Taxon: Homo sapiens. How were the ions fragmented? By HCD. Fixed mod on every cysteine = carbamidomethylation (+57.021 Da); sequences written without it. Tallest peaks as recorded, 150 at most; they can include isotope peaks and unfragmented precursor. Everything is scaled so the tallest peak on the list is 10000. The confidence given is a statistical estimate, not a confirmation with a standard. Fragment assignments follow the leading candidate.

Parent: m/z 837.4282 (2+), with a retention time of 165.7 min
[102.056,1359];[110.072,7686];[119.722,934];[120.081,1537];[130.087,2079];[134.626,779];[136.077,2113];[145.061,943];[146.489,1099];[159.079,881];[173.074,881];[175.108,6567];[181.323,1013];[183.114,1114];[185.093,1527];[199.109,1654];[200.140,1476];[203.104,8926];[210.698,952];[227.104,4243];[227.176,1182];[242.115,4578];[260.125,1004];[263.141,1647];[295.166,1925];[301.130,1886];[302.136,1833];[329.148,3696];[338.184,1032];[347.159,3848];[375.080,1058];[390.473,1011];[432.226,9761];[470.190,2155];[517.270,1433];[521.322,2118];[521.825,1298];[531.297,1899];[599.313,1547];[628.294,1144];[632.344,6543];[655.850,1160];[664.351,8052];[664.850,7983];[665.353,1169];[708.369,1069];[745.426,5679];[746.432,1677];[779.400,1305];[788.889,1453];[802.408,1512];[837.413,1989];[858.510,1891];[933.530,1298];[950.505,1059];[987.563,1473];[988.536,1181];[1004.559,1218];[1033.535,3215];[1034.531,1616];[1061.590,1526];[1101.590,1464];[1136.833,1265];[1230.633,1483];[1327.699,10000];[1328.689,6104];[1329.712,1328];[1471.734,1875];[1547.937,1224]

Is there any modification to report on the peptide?
None.

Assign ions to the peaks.
| m/z | ion |
|---|---|
| 295.166 | y2 +YL |
| 432.226 | y3 +H |
| 531.297 | y4 +V |
| 632.344 | y5 +T |
| 745.426 | y6 +L |
| 858.510 | y7 +I |
| 987.563 | y8 +E |
| 1101.590 | y9 +N |
| 1230.633 | y10 +E |
| 1327.699 | y11 +P |
| 664.351 | y11^2 |
| 1471.734 | y13 +GS |
| 203.104 | b2 +TT |
| 260.125 | b3 +G |
| 347.159 | b4 +S |
| 185.093 | b2-18 |
| 242.115 | b3-18 |
| 329.148 | b4-18 |
| 175.108 | a2 |
| 145.061 | int GS |
| 159.079 | int TG |
| 199.109 | int PE-28 |
| 227.104 | int PE |
| 227.176 | int IL |
| 301.130 | int HY |
| 338.184 | int TVH |
| 470.190 | int PENE |
| 102.056 | immonium E |
| 110.072 | immonium H |
| 136.077 | immonium Y |
| 664.850 | y11^2 isotope |
| 665.353 | y11^2 2nd isotope |
| 746.432 | y6 isotope |

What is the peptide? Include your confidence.
TTGSPENEILTVHYL
Match confidence: 0.99